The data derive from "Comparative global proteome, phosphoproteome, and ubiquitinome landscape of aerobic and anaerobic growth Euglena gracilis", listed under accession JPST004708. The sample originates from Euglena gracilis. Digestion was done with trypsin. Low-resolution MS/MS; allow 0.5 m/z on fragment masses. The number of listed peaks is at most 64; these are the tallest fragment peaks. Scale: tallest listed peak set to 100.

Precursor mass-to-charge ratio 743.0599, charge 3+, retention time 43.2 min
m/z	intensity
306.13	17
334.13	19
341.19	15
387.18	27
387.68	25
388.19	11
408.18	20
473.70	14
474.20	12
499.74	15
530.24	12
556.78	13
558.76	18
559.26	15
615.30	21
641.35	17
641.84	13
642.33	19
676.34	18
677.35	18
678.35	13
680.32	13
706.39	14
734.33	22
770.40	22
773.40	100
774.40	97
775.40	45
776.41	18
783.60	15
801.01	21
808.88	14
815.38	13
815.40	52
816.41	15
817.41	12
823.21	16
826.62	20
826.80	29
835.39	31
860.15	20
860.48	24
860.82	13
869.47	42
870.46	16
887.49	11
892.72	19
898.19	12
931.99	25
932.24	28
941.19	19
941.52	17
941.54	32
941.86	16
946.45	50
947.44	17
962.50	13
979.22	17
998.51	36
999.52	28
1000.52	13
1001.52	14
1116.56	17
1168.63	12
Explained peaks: 642.33 [y6] | 770.40 [y7] | 869.47 [y8] | 998.51 [y9] | 499.74 [y9++] | 556.78 [y10++] | 1168.63 [y11] | 641.35 [y12++] | 815.40 [b8] | 408.18 [b8++] | 946.45 [b9] | 473.70 [b9++] | 530.24 [b10++] | 1116.56 [b11] | 558.76 [b11++] | 962.50 [b18++] | 941.54 [y18-H2O++] | 615.30 [b12++ or a6] | 816.41 [b8 isotope] | 870.46 [y8 isotope] | 947.44 [b9 isotope] | 999.52 [y9 isotope]
Proposed sequence: NGRLAMTAMLGLEVQSHITGK
Est. probability: 45%
Lower-ranked matches: NGRLAMTAMLGLEVQSHLTGK - 45%
The sequence fits with Ile and with Leu.
Precursor neutral mass: 2226.158 Da